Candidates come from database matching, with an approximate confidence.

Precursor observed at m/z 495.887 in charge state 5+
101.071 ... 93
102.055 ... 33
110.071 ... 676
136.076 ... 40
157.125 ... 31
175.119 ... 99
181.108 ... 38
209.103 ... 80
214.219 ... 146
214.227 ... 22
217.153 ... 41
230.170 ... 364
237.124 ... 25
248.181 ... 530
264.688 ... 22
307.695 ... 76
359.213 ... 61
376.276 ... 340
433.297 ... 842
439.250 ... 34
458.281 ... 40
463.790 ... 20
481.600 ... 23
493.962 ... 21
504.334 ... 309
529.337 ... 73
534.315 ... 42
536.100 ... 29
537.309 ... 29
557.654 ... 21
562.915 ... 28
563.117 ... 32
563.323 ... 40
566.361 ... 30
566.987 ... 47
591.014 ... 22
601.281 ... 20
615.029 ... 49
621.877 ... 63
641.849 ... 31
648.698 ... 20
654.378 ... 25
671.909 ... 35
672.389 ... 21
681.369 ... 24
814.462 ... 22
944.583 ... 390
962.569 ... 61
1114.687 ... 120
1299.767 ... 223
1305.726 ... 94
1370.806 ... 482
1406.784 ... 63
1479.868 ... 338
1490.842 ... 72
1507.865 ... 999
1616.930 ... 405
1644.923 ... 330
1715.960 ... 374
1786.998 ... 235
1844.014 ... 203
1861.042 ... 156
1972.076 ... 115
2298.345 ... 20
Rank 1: (tmt)-EVEK(tmt)LGQGAHHAAGQAGK(tmt), very strong
Modified residues: a TMT 6/10/11-plex tag on the N-terminus, a TMT 6/10/11-plex tag on K4 and a TMT 6/10/11-plex tag on K18 | Molecular formula: C99[13C]12H182N29[15N]3O31 | Share of listed intensity explained: 79% | Backbone bonds with an ion: 16 of 17 | Taxon: Homo sapiens | Precursor neutral mass: 2474.399 Da | Order taken from the database: E3-K4
Peaks accounted for: 101.07 (Q immonium), 102.06 (E immonium), 110.07 (H immonium), 181.11 (int. AH-CO), 209.10 (int. AH), 217.15 (y2++), 230.17 (whole tag), 359.21 (b1), 376.28 (y1), 433.30 (y2), 458.28 (b2), 463.79 (b4-H2O++), 504.33 (y3), 529.34 (b5++), 621.88 (b7++), 672.39 (y5-NH3), 681.37 (y12++), 814.46 (y7-NH3), 944.58 (b4), 1114.69 (b6), 1299.77 (b8), 1370.81 (b9), 1479.87 (a10), 1490.84 (b10-NH3), 1507.87 (b10), 1616.93 (a11), 1644.92 (b11), 1715.96 (b12), 1787.00 (b13), 1844.01 (b14), 1972.08 (b15)

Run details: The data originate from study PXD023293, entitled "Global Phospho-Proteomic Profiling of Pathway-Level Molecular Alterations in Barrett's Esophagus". Taxon: Homo sapiens. The sample: material: esophageal biopsy; multiplexed: Barrett's esophagus, paired adjacent normal and non-Barrett's control biopsies. Cleavage enzyme: trypsin. Tandem mass spectra were obtained on Q Exactive HF-X. Fragments with a clear isotope pattern were recalculated as singly charged ions.